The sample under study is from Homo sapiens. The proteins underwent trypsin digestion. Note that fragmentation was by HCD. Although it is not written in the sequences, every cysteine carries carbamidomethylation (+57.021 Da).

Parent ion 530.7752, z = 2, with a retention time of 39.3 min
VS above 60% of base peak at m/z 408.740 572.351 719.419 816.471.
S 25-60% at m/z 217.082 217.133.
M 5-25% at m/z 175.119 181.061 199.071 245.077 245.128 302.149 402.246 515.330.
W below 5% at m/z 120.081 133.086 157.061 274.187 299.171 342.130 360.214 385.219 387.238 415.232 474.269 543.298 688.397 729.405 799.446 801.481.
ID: DQ(deam)PFGIQVR (confidence 99%)
Modified residues: deamidation on Q2; Molecular formula: C47H73N13O15; Mass error: +0.9 ppm; Matched intensity: 94%; Backbone bonds with an ion: 7 of 8; Measured neutral mass: 1059.536 Da
Peaks accounted for: {"572.351": "y5", "408.740": "y7++", "719.419": "y6", "816.471": "y7", "217.133": "int. PF-CO", "217.082": "a2", "245.077": "b2", "245.128": "int. PF", "402.246": "y3", "515.330": "y4", "175.119": "y1", "302.149": "int. PFG", "274.187": "y2", "342.130": "b3", "120.081": "immonium F", "415.232": "int. PFGI", "360.214": "y6++", "799.446": "y7-NH3", "299.171": "int. GIQ", "385.219": "y3-NH3"}